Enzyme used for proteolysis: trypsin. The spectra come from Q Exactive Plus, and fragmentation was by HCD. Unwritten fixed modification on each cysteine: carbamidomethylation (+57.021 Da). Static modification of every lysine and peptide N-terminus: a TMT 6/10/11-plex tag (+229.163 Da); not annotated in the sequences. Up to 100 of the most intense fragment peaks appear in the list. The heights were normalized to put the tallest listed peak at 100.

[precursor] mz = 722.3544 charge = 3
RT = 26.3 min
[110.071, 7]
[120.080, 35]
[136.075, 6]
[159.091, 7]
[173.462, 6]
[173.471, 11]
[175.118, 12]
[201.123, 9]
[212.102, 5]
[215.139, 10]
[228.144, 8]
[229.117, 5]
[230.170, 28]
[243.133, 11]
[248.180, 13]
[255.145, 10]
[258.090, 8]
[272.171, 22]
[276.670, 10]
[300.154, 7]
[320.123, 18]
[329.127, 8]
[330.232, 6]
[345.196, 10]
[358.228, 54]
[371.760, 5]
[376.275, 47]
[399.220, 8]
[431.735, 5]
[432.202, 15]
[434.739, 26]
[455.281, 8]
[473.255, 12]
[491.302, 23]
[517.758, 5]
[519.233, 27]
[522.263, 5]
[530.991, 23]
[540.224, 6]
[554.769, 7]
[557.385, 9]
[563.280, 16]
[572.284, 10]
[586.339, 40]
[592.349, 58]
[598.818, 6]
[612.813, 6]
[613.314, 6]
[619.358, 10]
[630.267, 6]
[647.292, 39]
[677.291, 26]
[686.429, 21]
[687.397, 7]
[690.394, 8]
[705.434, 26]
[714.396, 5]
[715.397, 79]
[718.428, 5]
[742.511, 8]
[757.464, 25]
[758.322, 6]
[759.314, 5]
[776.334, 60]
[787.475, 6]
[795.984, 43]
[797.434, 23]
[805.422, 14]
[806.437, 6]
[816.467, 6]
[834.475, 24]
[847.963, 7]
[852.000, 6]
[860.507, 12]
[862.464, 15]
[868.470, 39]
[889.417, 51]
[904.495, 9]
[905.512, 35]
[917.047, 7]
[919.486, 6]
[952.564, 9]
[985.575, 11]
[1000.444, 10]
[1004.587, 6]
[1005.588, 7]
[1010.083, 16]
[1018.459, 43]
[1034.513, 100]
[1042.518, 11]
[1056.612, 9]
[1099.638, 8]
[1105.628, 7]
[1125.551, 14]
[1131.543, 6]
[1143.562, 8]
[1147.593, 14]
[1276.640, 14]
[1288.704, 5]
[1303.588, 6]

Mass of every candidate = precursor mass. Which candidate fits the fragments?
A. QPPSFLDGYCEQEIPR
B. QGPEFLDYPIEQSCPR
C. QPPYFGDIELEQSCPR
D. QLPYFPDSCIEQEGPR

The answer is C.

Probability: 99%
Fragment ions:
| m/z | ion |
|---|---|
| 1034.513 | b7 |
| 715.397 | b4 |
| 776.334 | y6 |
| 358.228 | b1 |
| 889.417 | y7 |
| 1018.459 | y8 |
| 647.292 | y5 |
| 120.080 | Imm-F |
| 230.170 | tag ion |
| 519.233 | y4 |
| 677.291 | int. PPYFGD |
| 272.171 | y2 |
| 320.123 | int. FGD |
| 862.464 | b5 |
| 432.202 | y3 |
| 1147.593 | b8 |
| 1276.640 | b9 |
| 175.118 | y1 |
| 255.145 | y2-NH3 |
| 1000.444 | y8-H2O |
| 455.281 | b2 |
| 687.397 | a4 |
| 330.232 | a1 |
| 1131.543 | y9 |
| 630.267 | y5-NH3 |
| 1303.588 | y11 |
| 919.486 | b6 |
| 758.322 | y6-H2O |
| 136.075 | Imm-Y |
| 759.314 | y6-NH3 |